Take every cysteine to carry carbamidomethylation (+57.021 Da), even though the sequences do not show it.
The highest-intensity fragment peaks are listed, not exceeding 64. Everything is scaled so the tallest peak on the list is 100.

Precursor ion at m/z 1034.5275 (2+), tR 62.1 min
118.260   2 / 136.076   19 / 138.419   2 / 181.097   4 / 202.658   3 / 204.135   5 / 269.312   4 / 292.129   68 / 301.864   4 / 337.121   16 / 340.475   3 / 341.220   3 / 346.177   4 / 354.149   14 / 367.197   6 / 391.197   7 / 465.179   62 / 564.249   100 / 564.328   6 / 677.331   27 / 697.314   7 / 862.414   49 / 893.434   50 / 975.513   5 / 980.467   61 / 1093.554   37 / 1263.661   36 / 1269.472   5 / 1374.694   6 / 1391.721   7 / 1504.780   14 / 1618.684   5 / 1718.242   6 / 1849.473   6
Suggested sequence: [Acetyl]-MYQVIQGIISPVNDTYGK
Match confidence: very strong
Elemental formula: C93H146N22O29S
Calculated monoisotopic mass: 2067.0347 Da
Share of listed intensity explained: 89%
Backbone bonds with an ion: 12 of 17
Protein match: Nicotinamide/nicotinic acid mononucleotide adenylyltransferase 3 (NMNAT3, Q96T66)
Location: 38-55
Protein's organism: Homo sapiens
Precursor neutral mass: 2067.040 Da
Identified fragments: 136.076 -> immonium Y, 204.135 -> y2, 292.129 -> internal YQ, 337.121 -> b2, 341.220 -> internal QVI, 367.197 -> y3, 391.197 -> internal YQV, 465.179 -> b3, 564.249 -> b4, 677.331 -> b5, 697.314 -> y6, 862.414 -> b7, 893.434 -> y8, 980.467 -> y9, 1093.554 -> y10, 1263.661 -> y12, 1374.694 -> y13-17, 1391.721 -> y13, 1504.780 -> y14

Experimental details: The biological material was derived from Homo sapiens. How were the ions fragmented? By HCD.